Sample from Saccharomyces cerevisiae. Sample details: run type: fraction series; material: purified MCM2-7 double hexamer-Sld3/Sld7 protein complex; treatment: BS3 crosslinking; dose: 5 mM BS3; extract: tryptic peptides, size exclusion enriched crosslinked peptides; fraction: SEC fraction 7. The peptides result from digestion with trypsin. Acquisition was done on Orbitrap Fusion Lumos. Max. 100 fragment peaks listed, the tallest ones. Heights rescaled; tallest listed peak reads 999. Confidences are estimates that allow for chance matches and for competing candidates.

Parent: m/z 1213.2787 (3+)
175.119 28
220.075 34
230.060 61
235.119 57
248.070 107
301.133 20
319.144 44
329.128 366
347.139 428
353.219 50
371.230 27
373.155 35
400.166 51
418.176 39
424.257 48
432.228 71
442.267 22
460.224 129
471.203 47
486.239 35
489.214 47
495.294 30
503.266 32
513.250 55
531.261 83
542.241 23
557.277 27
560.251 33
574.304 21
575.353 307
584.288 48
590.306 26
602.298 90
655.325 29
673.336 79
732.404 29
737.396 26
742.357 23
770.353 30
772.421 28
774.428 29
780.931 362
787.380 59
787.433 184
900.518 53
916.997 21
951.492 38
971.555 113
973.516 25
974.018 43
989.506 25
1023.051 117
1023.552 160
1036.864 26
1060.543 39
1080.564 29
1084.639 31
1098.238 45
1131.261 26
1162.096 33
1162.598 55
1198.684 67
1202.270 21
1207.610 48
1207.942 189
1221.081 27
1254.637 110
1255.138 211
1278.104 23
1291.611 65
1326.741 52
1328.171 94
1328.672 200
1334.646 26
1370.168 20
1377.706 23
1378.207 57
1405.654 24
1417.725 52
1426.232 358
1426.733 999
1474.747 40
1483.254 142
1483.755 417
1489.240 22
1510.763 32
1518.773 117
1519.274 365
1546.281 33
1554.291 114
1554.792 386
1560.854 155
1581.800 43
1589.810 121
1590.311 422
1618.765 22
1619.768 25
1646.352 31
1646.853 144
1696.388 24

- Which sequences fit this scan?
  C[+57.0215]SVIAAANPVFGQYDVNRDPHQNIALPDSLLSR (firm, 99%)

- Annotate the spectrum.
  175.119 [y1], 220.075 [a2], 230.060 [b2-H2O], 235.119 [internal-PH], 248.070 [b2], 319.144 [a3], 329.128 [b3-H2O], 347.139 [b3], 371.230 [internal-SVIA], 432.228 [a4], 460.224 [b4], 503.266 [a5], 513.250 [b5-H2O], 531.261 [b5], 574.304 [a6], 575.353 [y5], 584.288 [b6-H2O], 590.306 [internal-PHQNI], 602.298 [b6], 655.325 [b7-H2O], 673.336 [b7], 732.404 [y13++], 770.353 [b8-NH3], 772.421 [y14-NH3++], 780.931 [y14++], 787.380 [b8], 787.433 [y7], 900.518 [y8], 971.555 [y9], 973.516 [y17++], 974.018 [y17++ isotope], 1023.051 [y18++], 1023.552 [y18++ isotope], 1080.564 [y19++], 1084.639 [y10], 1162.096 [y20++], 1162.598 [y20++ isotope], 1198.684 [y11], 1207.610 [precursor-NH3+++], 1207.942 [precursor-NH3+++ isotope], 1254.637 [y22++], 1255.138 [y22++ isotope], 1326.741 [y12], 1328.171 [y23++], 1328.672 [y23++ isotope], 1377.706 [y24++], 1378.207 [y24++ isotope], 1417.725 [y25-NH3++], 1426.232 [y25++], 1426.733 [y25++ isotope], 1483.254 [y26++], 1483.755 [y26++ isotope], 1518.773 [y27++], 1519.274 [y27++ isotope], 1554.291 [y28++], 1554.792 [y28++ isotope], 1560.854 [y14], 1589.810 [y29++], 1590.311 [y29++ isotope], 1646.352 [y30++]

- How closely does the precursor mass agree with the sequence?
  Compared with the calculated m/z (1213.2775), the error amounts to +1.0 ppm.

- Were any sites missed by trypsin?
  1 altogether: after R18.

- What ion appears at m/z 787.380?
  At m/z 787.380 the ion is b8, which denotes the first 8 residues (CSVIAAAN), charge 1+.

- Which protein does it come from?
  DNA replication licensing factor MCM3 (MCM3, P24279), residues 510 to 542.